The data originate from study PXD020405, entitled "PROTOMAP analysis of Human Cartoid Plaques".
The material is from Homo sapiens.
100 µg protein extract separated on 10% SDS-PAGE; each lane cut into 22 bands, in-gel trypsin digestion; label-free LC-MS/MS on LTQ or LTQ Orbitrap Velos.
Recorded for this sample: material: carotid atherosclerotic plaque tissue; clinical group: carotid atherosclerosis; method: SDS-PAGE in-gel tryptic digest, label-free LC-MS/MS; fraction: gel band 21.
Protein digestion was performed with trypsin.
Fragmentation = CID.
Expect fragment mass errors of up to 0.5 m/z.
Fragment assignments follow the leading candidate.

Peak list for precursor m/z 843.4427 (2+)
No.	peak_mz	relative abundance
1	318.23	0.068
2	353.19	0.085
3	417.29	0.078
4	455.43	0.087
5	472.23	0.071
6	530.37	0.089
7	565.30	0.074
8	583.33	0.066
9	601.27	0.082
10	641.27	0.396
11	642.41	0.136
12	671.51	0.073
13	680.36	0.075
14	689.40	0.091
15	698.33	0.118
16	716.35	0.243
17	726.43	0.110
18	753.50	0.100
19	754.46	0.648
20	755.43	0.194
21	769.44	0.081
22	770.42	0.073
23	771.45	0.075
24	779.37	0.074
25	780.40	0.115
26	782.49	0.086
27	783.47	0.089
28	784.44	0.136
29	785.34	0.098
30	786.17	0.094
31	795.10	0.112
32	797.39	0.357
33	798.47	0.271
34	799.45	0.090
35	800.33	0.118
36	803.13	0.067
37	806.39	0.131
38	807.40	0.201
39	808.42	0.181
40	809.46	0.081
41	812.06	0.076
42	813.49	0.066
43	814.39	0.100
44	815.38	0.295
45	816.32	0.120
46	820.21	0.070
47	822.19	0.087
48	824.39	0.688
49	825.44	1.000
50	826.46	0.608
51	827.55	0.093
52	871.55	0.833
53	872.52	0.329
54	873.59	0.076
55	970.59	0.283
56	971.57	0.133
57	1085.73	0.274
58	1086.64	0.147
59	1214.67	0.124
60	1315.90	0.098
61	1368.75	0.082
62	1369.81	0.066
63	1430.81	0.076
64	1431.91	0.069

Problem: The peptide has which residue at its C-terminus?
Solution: Lysine [K].

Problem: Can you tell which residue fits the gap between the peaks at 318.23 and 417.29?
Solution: That is a gap of 99.06, so it matches valine (V) (residue mass 99.07).

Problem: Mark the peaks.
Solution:
m/z 318.23: y3
m/z 417.29: y4
m/z 530.37: y5
m/z 871.55: y8
m/z 970.59: y9
m/z 1085.73: y10
m/z 1214.67: y11
m/z 1430.81: y13
m/z 780.40: y14^2
m/z 472.23: b4
m/z 601.27: b5
m/z 716.35: b6
m/z 815.38: b7
m/z 1368.75: b12
m/z 353.19: b3-H2O
m/z 583.33: b5-H2O
m/z 698.33: b6-H2O
m/z 797.39: b7-H2O
m/z 816.32: b7 iso1
m/z 872.52: y8 iso1
m/z 971.57: y9 iso1
m/z 1086.64: y10 iso1
m/z 1369.81: b12 iso1
m/z 1431.91: y13 iso1

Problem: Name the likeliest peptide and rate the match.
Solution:
1. (+27.99)-VKDTEDVPMILVGNK [85%]

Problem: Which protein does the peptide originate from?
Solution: Ras-related protein Rap-1A (RAP1A, P62834), residues 103 to 117.

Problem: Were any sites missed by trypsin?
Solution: Missed cleavages: 1; C-terminal to K2.

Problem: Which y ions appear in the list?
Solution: y3, y4, y5, y8, y9, y10, y11, y13 and y14.

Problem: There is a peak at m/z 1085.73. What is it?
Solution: m/z 1085.73 is due to y10, that is, the last 10 residues (DVPMILVGNK), charge 1+.